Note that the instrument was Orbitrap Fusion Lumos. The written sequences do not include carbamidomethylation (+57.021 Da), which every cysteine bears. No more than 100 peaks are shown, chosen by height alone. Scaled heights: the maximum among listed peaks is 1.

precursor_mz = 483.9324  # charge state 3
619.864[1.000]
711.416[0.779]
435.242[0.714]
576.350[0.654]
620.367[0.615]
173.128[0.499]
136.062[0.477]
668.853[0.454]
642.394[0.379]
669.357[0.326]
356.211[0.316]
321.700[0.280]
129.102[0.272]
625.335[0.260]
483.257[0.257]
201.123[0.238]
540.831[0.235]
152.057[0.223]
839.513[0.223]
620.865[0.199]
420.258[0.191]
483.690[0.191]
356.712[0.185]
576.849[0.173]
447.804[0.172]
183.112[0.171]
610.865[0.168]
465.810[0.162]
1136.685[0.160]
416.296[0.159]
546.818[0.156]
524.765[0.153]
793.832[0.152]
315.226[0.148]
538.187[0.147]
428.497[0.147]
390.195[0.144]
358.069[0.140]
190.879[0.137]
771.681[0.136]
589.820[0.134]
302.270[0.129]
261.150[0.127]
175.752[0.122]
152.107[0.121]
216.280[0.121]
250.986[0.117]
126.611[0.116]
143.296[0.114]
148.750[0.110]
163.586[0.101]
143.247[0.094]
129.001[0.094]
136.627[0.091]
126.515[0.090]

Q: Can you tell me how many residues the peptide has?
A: Peptide length = 12 residues.

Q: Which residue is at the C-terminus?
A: Residue: lysine (K).

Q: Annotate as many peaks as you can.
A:
m/z 129.102: y1-H2O
m/z 173.128: a2
m/z 183.112: b2-H2O
m/z 201.123: b2
m/z 321.700: y5(2+)
m/z 356.211: y6-H3PO4(2+)
m/z 356.712: y6-H3PO4(2+)+i
m/z 416.296: y3
m/z 420.258: y7-H3PO4(2+)
m/z 524.765: y8-NH3(2+)
m/z 540.831: y9-H3PO4(2+)
m/z 576.350: y10-H3PO4(2+)
m/z 576.849: y10-H3PO4(2+)+i
m/z 589.820: y9(2+)
m/z 619.864: y11-H3PO4(2+)
m/z 620.367: y11-H3PO4(2+)+i
m/z 620.865: y11-H3PO4(2+)+2i
m/z 625.335: y10(2+)
m/z 642.394: y5
m/z 668.853: y11(2+)
m/z 669.357: y11(2+)+i
m/z 711.416: y6-H3PO4
m/z 839.513: y7-H3PO4

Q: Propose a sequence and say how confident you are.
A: LSALQKS(ph)PELRK [almost certain, 99%]